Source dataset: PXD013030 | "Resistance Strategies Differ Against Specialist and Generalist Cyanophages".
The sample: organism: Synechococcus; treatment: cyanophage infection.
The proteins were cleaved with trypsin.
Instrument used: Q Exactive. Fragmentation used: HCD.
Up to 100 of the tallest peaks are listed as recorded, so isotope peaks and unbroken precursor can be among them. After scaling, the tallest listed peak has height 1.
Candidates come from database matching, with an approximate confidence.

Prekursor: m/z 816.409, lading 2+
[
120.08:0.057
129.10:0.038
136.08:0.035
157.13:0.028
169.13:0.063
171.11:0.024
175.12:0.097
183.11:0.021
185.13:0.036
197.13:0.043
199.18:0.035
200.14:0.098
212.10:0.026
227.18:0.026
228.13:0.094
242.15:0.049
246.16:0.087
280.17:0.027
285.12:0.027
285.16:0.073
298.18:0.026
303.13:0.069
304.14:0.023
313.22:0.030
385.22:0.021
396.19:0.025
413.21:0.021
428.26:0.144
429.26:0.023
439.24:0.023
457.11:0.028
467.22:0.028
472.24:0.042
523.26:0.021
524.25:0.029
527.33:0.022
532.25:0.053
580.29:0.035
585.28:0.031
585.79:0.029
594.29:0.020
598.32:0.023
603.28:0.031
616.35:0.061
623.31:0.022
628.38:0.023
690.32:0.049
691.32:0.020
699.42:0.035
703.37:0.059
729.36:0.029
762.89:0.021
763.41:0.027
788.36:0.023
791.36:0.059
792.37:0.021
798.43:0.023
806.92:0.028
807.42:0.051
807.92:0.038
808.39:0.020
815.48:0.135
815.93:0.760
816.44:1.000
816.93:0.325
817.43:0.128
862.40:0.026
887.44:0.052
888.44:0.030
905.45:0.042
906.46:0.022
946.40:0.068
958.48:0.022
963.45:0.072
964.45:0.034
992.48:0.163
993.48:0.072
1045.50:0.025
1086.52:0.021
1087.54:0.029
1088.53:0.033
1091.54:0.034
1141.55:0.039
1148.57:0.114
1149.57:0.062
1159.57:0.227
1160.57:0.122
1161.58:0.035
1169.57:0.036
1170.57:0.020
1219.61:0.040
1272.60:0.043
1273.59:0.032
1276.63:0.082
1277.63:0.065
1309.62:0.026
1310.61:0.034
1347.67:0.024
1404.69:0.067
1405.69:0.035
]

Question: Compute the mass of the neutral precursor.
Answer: 1630.803 Da, which is the difference m/z − 1.00728 multiplied by 2.

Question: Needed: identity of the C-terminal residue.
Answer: The residue is arginine (R).

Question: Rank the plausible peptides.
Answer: NLGAGAGVSW[+15.9949]SPSSGLR, 0.90

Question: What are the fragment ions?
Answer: 175.12 y1 | 200.14 a2 | 228.13 b2 | 242.15 internal LGA | 285.16 b3 | 385.22 a5 | 396.19 b5-17 | 413.21 b5 | 467.22 b6-17 | 523.26 b7-18 | 524.25 b7-17 | 616.35 y6 | 623.31 b8-17 | 703.37 y7 | 887.44 y8-18 | 888.44 y8-18 iso1 | 905.45 y8 | 992.48 y9 | 993.48 y9 iso1 | 1091.54 y10 | 1148.57 y11 | 1149.57 y11 iso1 | 1219.61 y12 | 1276.63 y13 | 1277.63 y13 iso1 | 1347.67 y14 | 1404.69 y15 | 1405.69 y15 iso1

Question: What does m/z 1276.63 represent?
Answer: The peak at m/z 1276.63 belongs to y13, i.e. the last 13 residues (GAGVSWSPSSGLR), charge 1+.